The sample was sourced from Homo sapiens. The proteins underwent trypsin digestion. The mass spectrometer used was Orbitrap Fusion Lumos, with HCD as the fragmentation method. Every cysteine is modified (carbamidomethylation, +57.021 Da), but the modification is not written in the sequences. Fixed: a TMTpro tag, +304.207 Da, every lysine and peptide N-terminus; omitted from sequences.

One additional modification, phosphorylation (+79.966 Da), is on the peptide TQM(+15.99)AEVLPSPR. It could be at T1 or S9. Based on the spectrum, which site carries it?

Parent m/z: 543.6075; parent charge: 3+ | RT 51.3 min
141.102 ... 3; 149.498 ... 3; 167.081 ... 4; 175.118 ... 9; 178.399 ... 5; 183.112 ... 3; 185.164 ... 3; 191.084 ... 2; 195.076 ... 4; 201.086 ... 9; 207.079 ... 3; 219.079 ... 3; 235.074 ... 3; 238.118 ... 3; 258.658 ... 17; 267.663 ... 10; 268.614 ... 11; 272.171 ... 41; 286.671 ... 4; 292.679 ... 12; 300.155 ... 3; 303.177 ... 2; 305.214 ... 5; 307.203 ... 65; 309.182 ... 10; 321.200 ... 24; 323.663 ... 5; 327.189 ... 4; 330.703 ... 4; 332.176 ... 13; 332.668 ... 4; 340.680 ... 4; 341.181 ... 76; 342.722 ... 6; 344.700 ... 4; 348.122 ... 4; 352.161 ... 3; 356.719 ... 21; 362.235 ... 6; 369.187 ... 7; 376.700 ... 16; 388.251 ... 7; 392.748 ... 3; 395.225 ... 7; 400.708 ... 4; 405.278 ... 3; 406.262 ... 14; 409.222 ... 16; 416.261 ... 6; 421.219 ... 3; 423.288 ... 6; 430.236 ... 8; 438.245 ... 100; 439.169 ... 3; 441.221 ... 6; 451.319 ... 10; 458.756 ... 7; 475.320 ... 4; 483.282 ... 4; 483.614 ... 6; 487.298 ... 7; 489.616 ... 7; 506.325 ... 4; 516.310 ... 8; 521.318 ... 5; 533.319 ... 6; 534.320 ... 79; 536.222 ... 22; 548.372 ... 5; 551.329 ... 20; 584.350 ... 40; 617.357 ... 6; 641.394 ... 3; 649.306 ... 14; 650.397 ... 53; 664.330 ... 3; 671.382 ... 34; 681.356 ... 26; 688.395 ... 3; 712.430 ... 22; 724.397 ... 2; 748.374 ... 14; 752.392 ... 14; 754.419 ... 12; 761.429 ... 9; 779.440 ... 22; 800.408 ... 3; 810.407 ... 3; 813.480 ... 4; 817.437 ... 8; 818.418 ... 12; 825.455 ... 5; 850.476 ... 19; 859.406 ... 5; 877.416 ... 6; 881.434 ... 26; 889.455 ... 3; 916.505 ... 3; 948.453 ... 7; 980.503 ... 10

S9 is the site: TQM(+15.99)AEVLPS(+79.97)PR. S9, not T1, is consistent with b(2) at 534.320, b(3) at 681.356 and b(5) at 881.434.

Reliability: secure
Annotated peaks: 175.118 y(1), 191.084 int. M(+15.99)A-CO, 201.086 int. AE, 219.079 int. M(+15.99)A, 268.614 y(4)^2, 272.171 y(2), 300.155 int. AEV, 305.214 tag ion, 348.122 int. M(+15.99)AE, 406.262 b(1), 438.245 y(4)-H3PO4, 439.169 y(3), 506.325 a(2), 516.310 b(2)-H2O, 534.320 b(2), 536.222 y(4), 551.329 y(5)-H3PO4, 617.357 b(3)-CH4SO, 649.306 y(5), 650.397 y(6)-H3PO4, 664.330 b(3)-NH3, 681.356 b(3), 688.395 b(4)-CH4SO, 724.397 a(4), 748.374 y(6), 752.392 b(4), 779.440 y(7)-H3PO4, 817.437 b(5)-CH4SO, 850.476 y(8)-H3PO4, 859.406 y(7)-H2O, 877.416 y(7), 881.434 b(5), 916.505 b(6)-CH4SO, 948.453 y(8), 980.503 b(6)